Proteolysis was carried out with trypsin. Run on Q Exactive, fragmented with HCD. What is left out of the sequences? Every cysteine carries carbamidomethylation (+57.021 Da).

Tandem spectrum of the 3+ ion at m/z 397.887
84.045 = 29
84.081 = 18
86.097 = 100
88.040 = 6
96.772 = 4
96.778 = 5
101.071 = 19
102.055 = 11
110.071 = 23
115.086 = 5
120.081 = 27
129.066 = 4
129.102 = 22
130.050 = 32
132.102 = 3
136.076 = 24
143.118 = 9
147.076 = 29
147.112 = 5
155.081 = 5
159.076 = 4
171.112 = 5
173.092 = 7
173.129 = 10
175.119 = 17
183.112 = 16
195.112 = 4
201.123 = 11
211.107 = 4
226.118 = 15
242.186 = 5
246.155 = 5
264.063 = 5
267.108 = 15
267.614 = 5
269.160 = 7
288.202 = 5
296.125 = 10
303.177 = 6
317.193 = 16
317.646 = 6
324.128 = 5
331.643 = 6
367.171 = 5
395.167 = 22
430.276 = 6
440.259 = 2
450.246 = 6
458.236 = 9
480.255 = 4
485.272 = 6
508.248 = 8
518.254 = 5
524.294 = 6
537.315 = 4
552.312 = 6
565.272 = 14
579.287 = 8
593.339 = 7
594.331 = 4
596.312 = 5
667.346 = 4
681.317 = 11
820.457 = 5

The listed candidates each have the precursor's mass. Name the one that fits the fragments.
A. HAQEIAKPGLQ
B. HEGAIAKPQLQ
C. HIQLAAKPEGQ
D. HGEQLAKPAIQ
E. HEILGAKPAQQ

The answer is B, HEGAIAKPQLQ. b and y ions matched: 2 for A, 7 for B, 1 for C, 3 for D and 2 for E.

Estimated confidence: secure, 99%
Labelled peaks:
E-H2O immonium	84.045
K-NH3 immonium	84.081
L/I immonium	86.097
Q immonium	101.071
E immonium	102.055
H immonium	110.071
y1-H2O+	129.066
y1-NH3+	130.050
y1+	147.076
b2+	267.108
b3+	324.128
a4+	367.171
b4+	395.167
b9-NH3++	458.236
a5+	480.255
y4+	485.272
b5+	508.248
b6+	579.287